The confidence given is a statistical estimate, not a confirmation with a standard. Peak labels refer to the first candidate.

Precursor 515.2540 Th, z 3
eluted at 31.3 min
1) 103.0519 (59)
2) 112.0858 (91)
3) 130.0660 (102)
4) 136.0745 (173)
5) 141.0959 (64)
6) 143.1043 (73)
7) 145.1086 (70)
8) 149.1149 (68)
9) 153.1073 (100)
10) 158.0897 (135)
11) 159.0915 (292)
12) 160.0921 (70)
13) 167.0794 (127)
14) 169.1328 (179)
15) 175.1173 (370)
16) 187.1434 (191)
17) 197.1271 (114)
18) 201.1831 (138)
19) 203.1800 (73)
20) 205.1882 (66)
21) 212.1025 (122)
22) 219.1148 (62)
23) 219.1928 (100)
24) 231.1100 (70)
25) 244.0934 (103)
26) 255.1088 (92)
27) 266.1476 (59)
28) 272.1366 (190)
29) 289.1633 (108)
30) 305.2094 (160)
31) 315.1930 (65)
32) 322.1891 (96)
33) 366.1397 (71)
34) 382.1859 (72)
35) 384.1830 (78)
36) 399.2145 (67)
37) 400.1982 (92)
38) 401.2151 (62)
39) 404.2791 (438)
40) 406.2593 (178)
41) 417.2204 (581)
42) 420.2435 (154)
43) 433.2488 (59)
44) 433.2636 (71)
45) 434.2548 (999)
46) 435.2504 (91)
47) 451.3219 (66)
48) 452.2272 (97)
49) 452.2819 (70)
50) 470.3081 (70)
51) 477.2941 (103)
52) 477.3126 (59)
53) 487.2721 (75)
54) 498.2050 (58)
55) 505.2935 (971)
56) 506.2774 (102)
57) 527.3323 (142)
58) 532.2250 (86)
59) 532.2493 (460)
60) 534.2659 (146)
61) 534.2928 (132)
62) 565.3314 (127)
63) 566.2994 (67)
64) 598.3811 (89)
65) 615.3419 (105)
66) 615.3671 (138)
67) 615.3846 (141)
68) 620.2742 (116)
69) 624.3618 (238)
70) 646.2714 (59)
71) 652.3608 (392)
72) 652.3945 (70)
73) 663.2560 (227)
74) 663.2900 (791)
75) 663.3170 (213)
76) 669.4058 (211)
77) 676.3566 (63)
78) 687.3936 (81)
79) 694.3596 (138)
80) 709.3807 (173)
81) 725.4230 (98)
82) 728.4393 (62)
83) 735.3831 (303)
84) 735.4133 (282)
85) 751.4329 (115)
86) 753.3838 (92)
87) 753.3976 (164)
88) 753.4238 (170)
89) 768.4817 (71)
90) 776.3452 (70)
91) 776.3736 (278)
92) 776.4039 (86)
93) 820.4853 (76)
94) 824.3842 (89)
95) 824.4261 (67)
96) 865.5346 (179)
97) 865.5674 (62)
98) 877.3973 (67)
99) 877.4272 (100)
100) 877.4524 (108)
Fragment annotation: 112.0858 immonium R-17 | 158.0897 y1-17 | 175.1173 y1 | 272.1366 y2-17 | 289.1633 y2 | 400.1982 y3-17 | 406.2593 a1 | 417.2204 y3 | 434.2548 b1 | 477.2941 a2 | 505.2935 b2 | 532.2493 y4 | 624.3618 a3 | 652.3608 b3
Likeliest peptide: [iTRAQ8plex]-EAFSC[Carbamidomethyl]IDQNR 0.99
Modifications: an iTRAQ 8-plex tag on the N-terminus and carbamidomethylation on C5
Error: -0.1 ppm
Protein's organism: Felis catus

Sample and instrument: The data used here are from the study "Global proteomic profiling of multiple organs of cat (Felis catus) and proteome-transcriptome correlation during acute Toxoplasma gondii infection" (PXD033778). Organism of origin: Felis catus. Conditions of this sample: time: 7 days post-infection. Digestion was done with trypsin. Analysis was carried out on TripleTOF 5600.